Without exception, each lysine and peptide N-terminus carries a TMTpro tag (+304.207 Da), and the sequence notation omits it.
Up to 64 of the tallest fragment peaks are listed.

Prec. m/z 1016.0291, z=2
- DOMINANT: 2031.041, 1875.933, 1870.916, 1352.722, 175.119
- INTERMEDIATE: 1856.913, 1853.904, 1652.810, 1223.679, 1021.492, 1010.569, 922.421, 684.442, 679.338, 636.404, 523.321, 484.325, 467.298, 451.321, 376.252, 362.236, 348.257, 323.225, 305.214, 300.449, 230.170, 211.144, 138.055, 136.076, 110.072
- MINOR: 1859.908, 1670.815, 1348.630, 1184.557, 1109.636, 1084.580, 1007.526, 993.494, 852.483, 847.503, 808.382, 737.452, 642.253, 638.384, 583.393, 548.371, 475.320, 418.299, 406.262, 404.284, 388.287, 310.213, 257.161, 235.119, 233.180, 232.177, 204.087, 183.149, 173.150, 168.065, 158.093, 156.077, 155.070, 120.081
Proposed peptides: {"GW(+15.99)DENVYYTVPLVR": "75%"}
Observed mass: 2030.044 Da
Explained peaks:
2031.041 → precursor
1352.722 → y11
175.119 → y1
484.325 → y4
362.236 → b1
305.214 → intact tag
136.076 → imm Y
1010.569 → y8
922.421 → b5
467.298 → y4-NH3
1223.679 → y10
1021.492 → b6
1652.810 → y13-NH3
679.338 → b3
684.442 → y6
847.503 → y7
257.161 → y2-NH3
808.382 → b4
993.494 → a6
583.393 → y5
158.093 → y1-NH3
1184.557 → b7
1109.636 → y9
310.213 → internal VPL

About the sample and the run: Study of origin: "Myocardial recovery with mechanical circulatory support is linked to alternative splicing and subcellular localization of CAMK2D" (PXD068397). Sample species: Homo sapiens. Protein cleavage by trypsin. Instrument of acquisition: Q Exactive HF-X. The software merged each recognised isotope cluster into one peak at charge 1.